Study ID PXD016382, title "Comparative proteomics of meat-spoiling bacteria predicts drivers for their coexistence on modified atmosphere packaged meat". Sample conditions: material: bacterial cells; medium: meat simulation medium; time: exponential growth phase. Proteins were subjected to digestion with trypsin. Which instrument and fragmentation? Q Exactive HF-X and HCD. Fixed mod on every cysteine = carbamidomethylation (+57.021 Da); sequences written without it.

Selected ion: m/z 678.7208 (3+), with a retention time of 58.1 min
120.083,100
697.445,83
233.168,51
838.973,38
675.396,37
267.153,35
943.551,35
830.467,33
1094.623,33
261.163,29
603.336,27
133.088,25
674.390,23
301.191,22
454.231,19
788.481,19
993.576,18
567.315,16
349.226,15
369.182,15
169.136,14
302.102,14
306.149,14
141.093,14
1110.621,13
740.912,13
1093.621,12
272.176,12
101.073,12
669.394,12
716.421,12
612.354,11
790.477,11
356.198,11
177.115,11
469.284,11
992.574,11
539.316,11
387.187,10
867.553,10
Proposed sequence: FFQQFLLDQGIPLRPSK, probability 90%
Mods: none; Precursor mass error: +15.1 ppm; Share of listed intensity explained: 29%; Backbone bonds with an ion: 2 of 16; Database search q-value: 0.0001; Residues whose order the peaks leave open: F1-Q9, G10-I11, P12-K17
Labelled peaks: 120.083 is imm(F), 697.445 is y6, 267.153 is a2, 349.226 is y6 2+, 1093.621 is y10-NH3, 101.073 is imm(Q), 867.553 is y8